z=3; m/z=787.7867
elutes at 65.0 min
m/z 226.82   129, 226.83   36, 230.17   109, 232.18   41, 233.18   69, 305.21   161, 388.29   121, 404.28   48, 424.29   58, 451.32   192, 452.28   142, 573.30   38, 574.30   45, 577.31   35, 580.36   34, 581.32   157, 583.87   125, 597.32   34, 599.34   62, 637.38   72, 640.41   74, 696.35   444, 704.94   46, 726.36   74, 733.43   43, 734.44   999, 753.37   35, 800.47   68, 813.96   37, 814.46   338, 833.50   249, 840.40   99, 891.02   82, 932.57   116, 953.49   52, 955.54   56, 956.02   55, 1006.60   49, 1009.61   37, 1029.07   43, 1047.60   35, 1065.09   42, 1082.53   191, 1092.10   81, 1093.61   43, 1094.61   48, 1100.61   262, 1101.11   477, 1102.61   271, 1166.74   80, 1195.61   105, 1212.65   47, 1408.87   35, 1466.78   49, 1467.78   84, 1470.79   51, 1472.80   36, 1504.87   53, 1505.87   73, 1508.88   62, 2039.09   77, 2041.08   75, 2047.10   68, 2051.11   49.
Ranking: {"(tmtpro)-FEN(deam)GSIEIK(tmtpro)PGEK(tmtpro)": 0.99}
Molecular formula: C88[13C]21H176N18[15N]6O32; Theoretical neutral mass: 2360.3409 Da; Intensity explained: 55%; Cleavages seen: 12 of 12; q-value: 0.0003; Species: Bdellovibrio bacteriovorus; Neutral mass: 2360.338 Da; Residues whose order the peaks leave open: none
Peak labels:
451.32: y1
580.36: y2
637.38: y3
734.44: y4
1166.74: y5
583.87: y5++
640.41: y6++
1408.87: y7
704.94: y7++
833.50: y10++
891.02: y11++
955.54: y12++
452.28: b1
581.32: b2
696.35: b3
753.37: b4
840.40: b5
953.49: b6
1082.53: b7
1195.61: b8
814.46: b9++
956.02: b12++
424.29: a1
305.21: cleaved tag

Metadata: The protease here was trypsin. Tandem mass spectra were obtained on Orbitrap Fusion Lumos.